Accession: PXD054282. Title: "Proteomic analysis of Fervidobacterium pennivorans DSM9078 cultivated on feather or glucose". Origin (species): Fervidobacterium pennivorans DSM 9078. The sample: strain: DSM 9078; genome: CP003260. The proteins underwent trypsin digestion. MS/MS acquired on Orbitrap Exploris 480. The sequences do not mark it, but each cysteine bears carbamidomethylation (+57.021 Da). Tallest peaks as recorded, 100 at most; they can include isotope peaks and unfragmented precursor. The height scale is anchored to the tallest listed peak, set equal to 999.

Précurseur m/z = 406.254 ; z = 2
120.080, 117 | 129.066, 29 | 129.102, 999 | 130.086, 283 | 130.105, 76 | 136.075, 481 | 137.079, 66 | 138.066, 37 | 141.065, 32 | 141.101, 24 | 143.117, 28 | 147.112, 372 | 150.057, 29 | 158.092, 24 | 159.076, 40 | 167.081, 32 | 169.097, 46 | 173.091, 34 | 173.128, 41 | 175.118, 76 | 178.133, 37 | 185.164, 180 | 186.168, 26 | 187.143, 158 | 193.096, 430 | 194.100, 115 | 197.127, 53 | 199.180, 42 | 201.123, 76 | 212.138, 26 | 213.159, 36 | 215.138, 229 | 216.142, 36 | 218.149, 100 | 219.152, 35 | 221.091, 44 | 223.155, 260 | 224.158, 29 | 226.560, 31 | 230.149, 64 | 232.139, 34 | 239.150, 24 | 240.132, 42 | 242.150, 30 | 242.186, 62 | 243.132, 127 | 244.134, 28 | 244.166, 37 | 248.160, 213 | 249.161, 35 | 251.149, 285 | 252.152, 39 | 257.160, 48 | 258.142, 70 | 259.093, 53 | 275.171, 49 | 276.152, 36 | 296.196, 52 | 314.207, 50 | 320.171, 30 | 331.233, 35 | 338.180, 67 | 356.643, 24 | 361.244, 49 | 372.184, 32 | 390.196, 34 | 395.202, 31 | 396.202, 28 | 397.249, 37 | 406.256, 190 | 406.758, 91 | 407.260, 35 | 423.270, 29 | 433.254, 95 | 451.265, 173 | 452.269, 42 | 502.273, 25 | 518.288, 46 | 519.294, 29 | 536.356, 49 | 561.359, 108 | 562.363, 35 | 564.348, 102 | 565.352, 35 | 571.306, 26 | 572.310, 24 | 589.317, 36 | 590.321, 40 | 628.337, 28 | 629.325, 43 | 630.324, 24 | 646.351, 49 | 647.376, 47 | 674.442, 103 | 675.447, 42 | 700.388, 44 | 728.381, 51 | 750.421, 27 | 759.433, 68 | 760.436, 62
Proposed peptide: HLSLLTK (prob. 99%)
Modified residues: none
Explained intensity: 49%
Backbone bonds with an ion: 6 of 6
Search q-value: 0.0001
Protein: Rad50/SbcC-type AAA domain-containing protein (Ferpe_1043, H9UCA7)
Position in protein: 305-311
Organism: Fervidobacterium pennivorans
Neutral mass: 810.493 Da
Explained peaks: 129.102 = y1-H2O | 147.112 = y1 | 251.149 = b2 | 130.086 = y1-NH3 | 223.155 = a2 | 248.160 = y2 | 406.256 = precursor^2+ | 451.265 = b4 | 561.359 = y5 | 674.442 = y6 | 564.348 = b5 | 433.254 = b4-H2O | 406.758 = precursor^2+ M+1 | 130.105 = y1-H2O M+1 | 338.180 = b3 | 230.149 = y2-H2O | 296.196 = LSL-H2O internal | 314.207 = LSL internal | 536.356 = a5 | 361.244 = y3 | 675.447 = y6 M+1 | 452.269 = b4 M+1 | 252.152 = b2 M+1 | 397.249 = precursor-H2O^2+ | 407.260 = precursor^2+ M+2 | 562.363 = y5 M+1 | 565.352 = b5 M+1 | 249.161 = y2 M+1 | 320.171 = b3-H2O | 224.158 = a2 M+1 | 423.270 = a4
Probable co-eluting peptide: VIEIIQKDQK [z=3] - 213.159 = b2 | 275.171 = y2 | 390.196 = y3 | 518.288 = y4 | 646.351 = y5 | 759.433 = y6